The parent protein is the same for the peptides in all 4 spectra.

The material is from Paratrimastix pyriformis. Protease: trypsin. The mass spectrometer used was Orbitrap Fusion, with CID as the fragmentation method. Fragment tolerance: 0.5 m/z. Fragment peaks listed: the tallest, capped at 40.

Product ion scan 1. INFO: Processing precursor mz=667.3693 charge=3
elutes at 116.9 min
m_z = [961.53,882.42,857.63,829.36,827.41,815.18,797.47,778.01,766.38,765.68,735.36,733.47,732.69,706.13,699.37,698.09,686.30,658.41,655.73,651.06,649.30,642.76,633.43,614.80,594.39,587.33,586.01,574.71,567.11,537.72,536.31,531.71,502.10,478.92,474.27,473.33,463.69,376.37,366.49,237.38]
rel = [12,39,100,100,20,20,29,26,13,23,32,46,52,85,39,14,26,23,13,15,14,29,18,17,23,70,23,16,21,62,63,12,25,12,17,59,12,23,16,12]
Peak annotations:
376.37  y1 +K[+229.1629]
536.31  y2 +C[+57.0215]
699.37  y3 +Y
827.41  y4 +Q
633.43  y8^2
735.36  b4
961.53  b6 +PE
537.72  b7^2 +I
587.33  b8^2 +V
732.69  b10^2 +QY
594.39  a3
Plausible peptides:
  [+229.1629]-QYTIPEIVQYC[+57.0215]K[+229.1629]: 99%

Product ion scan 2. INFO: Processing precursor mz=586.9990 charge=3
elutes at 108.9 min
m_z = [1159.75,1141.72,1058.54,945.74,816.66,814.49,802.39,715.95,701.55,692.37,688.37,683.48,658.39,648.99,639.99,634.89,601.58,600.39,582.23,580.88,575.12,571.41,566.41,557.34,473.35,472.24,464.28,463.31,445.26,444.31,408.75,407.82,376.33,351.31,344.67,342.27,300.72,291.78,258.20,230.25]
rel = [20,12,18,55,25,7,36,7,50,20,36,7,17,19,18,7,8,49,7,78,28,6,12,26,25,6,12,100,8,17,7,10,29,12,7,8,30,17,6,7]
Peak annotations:
376.33  y1 +K[+229.1629]
463.31  y2 +S
600.39  y3 +H
300.72  y3^2
701.55  y4 +T
351.31  y4^2
814.49  y5 +L
407.82  y5^2
472.24  y6^2 +E
658.39  y9^2 +LMQ
715.95  y10^2 +D
444.31  b2 +[+229.1629]-VD
557.34  b3 +L
688.37  b4 +M
816.66  b5 +Q
945.74  b6 +E
473.35  b6^2
1058.54  b7 +L
1159.75  b8 +T
648.99  b9^2 +H
692.37  b10^2 +S
1141.72  b8-H2O
571.41  b8-H2O^2
639.99  b9-H2O^2
464.28  y2 iso1
601.58  y3 iso1
Plausible peptides:
  [+229.1629]-VDLMQELTHSK[+229.1629]: 99%

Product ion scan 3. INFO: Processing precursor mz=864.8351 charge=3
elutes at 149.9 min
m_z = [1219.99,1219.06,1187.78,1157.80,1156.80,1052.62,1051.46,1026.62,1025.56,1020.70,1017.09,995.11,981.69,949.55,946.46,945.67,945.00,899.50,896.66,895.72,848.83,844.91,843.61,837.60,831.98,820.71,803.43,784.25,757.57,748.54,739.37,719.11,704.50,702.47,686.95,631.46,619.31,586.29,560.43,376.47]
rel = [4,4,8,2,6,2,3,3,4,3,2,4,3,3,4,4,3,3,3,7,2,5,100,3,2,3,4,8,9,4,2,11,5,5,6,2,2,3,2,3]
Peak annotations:
376.47  y1 +K[+229.1629]
560.43  y3 +AL
631.46  y4 +A
702.47  y5 +A
1156.80  y9
757.57  y10^2 +K[+229.1629]
895.72  y12^2 +FE
1051.46  y15^2 +LVV
704.50  b4
803.43  b5 +V
719.11  b8^2 +FEK[+229.1629]
831.98  b10^2 +PE
981.69  b13^2 +EVA
1017.09  b14^2 +A
1157.80  y9 iso1
Plausible peptides:
  [+229.1629]-DM[+15.9949]LVVFEK[+229.1629]PEEVAAALK[+229.1629]: 99%

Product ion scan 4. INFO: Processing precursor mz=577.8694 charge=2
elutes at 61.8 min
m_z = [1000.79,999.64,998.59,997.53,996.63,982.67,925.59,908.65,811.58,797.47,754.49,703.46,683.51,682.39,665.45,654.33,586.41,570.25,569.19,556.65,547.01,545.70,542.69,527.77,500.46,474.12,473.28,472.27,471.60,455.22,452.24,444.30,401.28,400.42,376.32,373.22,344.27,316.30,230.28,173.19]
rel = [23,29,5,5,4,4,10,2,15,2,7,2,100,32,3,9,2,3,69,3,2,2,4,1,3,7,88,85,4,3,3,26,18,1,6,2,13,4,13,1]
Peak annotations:
376.32  y1 +K[+229.1629]
473.28  y2 +P
586.41  y3 +L
683.51  y4 +P
754.49  y5 +A
811.58  y6 +G
344.27  b1 +[+229.1629]-N
401.28  b2 +G
472.27  b3 +A
682.39  b5 +PL
455.22  b3-NH3
316.30  a1
373.22  a2
444.30  a3
569.19  parent-H2O^2
474.12  y2 iso1
Plausible peptides:
  [+229.1629]-NGAPLPK[+229.1629]: 99%

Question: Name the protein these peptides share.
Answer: Ribosome production factor 1 (PAPYR_6219, A0ABQ8UI52).

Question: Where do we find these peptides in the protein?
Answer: QYTIPEIVQYCK (116-127), DMLVVFEKPEEVAAALK (567-583), VDLMQELTHSK (664-674), NGAPLPK (1323-1329).

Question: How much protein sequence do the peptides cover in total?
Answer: They cover 3% of the protein, 47 of its 1488 residues.